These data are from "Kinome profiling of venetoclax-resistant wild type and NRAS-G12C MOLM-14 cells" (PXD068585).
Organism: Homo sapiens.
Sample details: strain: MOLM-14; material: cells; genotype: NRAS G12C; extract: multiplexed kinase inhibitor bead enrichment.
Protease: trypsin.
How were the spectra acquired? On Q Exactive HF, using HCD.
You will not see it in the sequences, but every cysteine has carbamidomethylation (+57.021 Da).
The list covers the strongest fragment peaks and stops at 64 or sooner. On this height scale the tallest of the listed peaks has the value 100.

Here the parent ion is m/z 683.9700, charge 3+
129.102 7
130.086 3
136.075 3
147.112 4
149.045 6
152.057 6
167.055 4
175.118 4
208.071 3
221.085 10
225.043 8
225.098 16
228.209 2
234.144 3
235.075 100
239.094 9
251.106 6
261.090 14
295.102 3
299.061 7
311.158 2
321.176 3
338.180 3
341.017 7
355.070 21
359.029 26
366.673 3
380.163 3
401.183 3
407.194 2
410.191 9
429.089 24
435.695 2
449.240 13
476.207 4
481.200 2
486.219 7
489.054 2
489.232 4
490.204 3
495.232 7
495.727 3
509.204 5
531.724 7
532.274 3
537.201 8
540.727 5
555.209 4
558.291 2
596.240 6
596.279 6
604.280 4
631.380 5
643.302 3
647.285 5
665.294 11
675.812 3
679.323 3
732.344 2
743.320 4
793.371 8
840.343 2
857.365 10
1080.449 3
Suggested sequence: SHLEHQSCTINM(+15.99)TSSSSK (prob. 99%)
Molecular formula: C80H132N26O33S2 | Theoretical neutral mass: 2048.8892 Da | Precursor error: -0.5 ppm | Intensity explained: 23% | Bond coverage: 13 of 17 | Species: Homo sapiens | Stretches of unproven order: S1-H2, E4-H5, T13-S15
Matched peaks: y1+ = 147.112; y2+ = 234.144; y3+ = 321.176; y6+ = 596.279; y7+ = 743.320; y8+ = 857.365; b2+ = 225.098; b3+ = 338.180; b5+ = 604.280; b6+ = 732.344; b6++ = 366.673; b7++ = 410.191; b8++ = 490.204; b9+ = 1080.449; b9++ = 540.727; y1-H2O+ = 129.102; y1-NH3+ = 130.086; y7-CH4SO+ = 679.323; y8-CH4SO+ = 793.371; y8-NH3+ = 840.343; b7-H2O++ = 401.183; b8-H2O++ = 481.200; b9-H2O++ = 531.724